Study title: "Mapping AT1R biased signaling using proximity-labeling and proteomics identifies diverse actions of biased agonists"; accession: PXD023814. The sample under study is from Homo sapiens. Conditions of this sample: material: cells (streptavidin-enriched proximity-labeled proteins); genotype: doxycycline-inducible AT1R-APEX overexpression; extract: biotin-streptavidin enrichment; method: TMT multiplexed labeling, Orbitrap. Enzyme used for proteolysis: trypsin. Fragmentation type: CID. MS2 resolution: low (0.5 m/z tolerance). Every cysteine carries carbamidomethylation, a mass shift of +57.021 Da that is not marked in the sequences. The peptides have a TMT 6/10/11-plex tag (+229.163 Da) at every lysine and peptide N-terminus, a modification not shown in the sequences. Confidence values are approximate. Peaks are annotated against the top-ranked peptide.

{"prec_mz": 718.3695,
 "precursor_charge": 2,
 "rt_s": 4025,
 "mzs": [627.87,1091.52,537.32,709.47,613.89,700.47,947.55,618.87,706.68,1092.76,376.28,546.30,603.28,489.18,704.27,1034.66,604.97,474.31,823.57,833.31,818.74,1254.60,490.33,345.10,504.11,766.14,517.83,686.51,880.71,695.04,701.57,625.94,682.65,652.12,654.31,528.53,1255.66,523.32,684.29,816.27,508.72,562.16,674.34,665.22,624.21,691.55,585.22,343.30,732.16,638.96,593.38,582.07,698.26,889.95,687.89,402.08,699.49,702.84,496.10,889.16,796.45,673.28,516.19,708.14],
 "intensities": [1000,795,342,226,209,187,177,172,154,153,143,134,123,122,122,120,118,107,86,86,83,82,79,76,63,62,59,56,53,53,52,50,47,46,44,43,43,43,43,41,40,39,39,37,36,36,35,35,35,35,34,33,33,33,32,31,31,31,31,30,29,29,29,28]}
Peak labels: 345.10 (y2+), 402.08 (y3+), 489.18 (y4+), 732.16 (y6+), 833.31 (y7+), 343.30 (b1+), 490.33 (b2+), 603.28 (b3+), 947.55 (b6+), 1034.66 (b7+), 1091.52 (b8+), 1254.60 (b9+), 816.27 (y7-NH3+), 686.51 (b4-H2O+), 709.47 (parent-H2O++), 1255.66 (b9+ isotope)
Sequence: LFLTNESGYY (0.50); alternatively LFITNESGYY (0.50)
Measured neutral mass: 1434.724 Da